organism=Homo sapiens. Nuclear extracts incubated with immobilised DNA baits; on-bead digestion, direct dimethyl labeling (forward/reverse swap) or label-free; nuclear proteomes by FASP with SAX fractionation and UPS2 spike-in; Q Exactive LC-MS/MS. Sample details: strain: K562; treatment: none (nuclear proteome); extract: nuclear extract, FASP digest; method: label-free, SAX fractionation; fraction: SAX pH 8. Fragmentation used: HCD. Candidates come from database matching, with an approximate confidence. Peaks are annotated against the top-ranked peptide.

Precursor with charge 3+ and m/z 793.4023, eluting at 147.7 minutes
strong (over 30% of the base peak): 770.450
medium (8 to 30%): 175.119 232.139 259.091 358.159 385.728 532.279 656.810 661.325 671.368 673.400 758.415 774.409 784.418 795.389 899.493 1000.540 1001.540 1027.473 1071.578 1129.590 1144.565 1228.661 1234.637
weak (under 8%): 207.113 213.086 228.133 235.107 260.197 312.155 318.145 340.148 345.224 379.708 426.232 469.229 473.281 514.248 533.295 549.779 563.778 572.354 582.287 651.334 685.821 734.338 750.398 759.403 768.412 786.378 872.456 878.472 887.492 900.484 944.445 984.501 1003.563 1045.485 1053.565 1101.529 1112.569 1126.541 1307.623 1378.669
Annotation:
175.119,y1 +R
232.139,y2 +G
345.224,y3 +I
473.281,y4 +Q
572.354,y5 +V
673.400,y6 +T
770.450,y7 +P
385.728,y7++
899.493,y8 +E
1000.540,y9 +T
1071.578,y10 +A
1234.637,y11 +Y
582.287,b5
786.378,b7 +GF
944.445,b9 +TG
1045.485,b10 +T
1144.565,b11 +V
1307.623,b12 +Y
1378.669,b13 +A
1053.565,y10-H2O
1027.473,b10-H2O
514.248,b10-H2O++
1126.541,b11-H2O
563.778,b11-H2O++
207.113,internal-YA-CO
228.133,internal-VQ
235.107,internal-YA
426.232,internal-PTVQ
1001.540,y9 iso1
Putative peptide: ITEHTGFTGTVYATEPTVQIGR [0.99]
Formula: C105H164N28O35; Error: -2.7 ppm; Matched intensity: 60%; Bond coverage: 15 of 21; Organism: Homo sapiens; Neutral mass: 2377.185 Da; Order not fixed by the main ion series: I1-T5, G6-F7, T8-G9